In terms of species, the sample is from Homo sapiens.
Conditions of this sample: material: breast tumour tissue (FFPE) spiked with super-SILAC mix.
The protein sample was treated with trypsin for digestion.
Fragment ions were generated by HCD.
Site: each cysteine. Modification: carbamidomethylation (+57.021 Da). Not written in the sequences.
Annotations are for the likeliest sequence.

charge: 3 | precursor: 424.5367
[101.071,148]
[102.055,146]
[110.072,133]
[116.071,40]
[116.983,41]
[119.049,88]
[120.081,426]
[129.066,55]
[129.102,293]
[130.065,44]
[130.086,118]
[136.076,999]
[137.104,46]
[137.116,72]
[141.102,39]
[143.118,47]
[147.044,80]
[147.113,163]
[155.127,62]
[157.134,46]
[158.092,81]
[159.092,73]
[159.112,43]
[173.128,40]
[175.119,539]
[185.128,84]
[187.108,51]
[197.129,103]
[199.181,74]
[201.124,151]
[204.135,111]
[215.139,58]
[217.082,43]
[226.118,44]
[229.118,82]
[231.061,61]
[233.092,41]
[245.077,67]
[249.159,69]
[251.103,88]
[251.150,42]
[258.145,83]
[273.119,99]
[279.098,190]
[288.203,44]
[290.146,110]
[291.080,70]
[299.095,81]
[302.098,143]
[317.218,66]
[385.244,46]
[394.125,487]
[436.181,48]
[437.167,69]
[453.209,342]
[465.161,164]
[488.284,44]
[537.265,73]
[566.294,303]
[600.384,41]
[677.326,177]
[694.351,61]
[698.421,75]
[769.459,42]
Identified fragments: 101.071 = imm. Q, 136.076 = imm. Y, 157.134 = int(AI-CO), 158.092 = y1-NH3, 175.119 = y1, 185.128 = int(AI), 231.061 = int(DD), 251.103 = a2, 273.119 = y2-NH3, 279.098 = b2, 290.146 = y2, 302.098 = int(DDA), 394.125 = b3, 436.181 = y3-NH3, 437.167 = a4, 453.209 = y3, 465.161 = b4, 566.294 = y4, 677.326 = y5-NH3, 694.351 = y5
Peptide matches:
* YDDAIQLYDR	0.99
Mods: none | Monoisotopic mass: 1270.5830 Da | Protein match: ER membrane protein complex subunit 2 (EMC2, Q15006) | Species: Homo sapiens